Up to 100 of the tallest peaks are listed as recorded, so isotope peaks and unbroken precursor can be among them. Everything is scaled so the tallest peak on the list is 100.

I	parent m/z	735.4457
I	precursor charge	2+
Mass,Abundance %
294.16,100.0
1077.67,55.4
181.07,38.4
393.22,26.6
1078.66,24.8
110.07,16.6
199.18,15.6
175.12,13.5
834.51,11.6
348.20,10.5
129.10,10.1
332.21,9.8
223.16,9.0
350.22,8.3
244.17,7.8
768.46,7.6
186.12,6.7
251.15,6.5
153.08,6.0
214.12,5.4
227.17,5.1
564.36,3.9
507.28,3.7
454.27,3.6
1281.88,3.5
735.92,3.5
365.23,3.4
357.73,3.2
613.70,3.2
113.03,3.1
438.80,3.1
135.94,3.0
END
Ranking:
#1 [Carbamyl]-HLVPIVPVEKAPK (prob. 40%)
Fragment assignments:
* 244.17 = y2
* 768.46 = y7
* 1077.67 = y10
* 181.07 = b1
* 294.16 = b2
* 393.22 = b3
* 129.10 = y1-H2O
* 153.08 = a1
* 365.23 = a3
* 454.27 = PVEK internal
* 110.07 = H immonium

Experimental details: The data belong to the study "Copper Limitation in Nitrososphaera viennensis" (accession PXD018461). Organism(s): Nitrososphaera viennensis EN76. Biomass filtered, bead-beating lysis, TRIzol protein extraction, methanol/acetone wash, in-solution Lys-C/trypsin digestion, desalting; 0.5 µg peptides on EASY-Spray C18, label-free DDA HCD on Q Exactive Plus. Conditions of this sample: strain: EN76; material: cells; treatment: copper limitation (TETA chelator); time: 13 days; extract: TRIzol protein extract. The digest was prepared with trypsin. MS/MS acquired on Q Exactive Plus. Note that fragments of known charge are reported as if singly charged.